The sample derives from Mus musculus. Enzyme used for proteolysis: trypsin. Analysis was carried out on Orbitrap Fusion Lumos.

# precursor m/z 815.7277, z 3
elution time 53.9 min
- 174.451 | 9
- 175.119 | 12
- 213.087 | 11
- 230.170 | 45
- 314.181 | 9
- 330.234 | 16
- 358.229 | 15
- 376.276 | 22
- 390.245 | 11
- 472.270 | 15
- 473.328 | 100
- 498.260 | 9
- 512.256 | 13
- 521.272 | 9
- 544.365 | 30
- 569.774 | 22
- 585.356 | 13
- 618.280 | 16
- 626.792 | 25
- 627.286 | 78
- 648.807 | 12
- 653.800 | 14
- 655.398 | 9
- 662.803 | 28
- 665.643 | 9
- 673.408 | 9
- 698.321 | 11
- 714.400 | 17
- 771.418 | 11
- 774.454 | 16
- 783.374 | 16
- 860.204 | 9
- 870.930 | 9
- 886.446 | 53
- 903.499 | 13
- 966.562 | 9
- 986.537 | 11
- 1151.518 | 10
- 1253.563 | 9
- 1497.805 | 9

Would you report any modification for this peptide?
Affirmative: a TMT 6/10/11-plex tag on the N-terminus, deamidation on N8, oxidation on M12 and a TMT 6/10/11-plex tag on K18.

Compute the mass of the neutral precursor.
That works out to 2444.161 Da: (m/z − 1.00728) × 3.

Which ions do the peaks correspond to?
y1 +K[TMT6plex] 376.276; y2 +P 473.328; y3 +A 544.365; y4 +E 673.408; y5 +T 774.454; y6 +E 903.499; b1 +[TMT6plex]-Q 358.229; b2 +N 472.270; b3 +L 585.356; b4 +E 714.400; b5 +G 771.418; b6 +D 886.446; b7++ +H 512.256; b8++ +N[Deamidated] 569.774; b9 +D 1253.563; b9++ 627.286; b10++ +A 662.803; b11++ +A 698.321; y4-H2O 655.398; y7-CH4SO 986.537; b9-H2O++ 618.280; b10-H2O++ 653.800; a1 330.234; tag ion 230.170

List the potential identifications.
[TMT6plex]-QNLEGDHN[Deamidated]DAAM[Oxidation]ETEAPK[TMT6plex] (98%)

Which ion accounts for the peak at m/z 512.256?
m/z 512.256, ion b7++, the first 7 residues (QNLEGDH), charge 2+.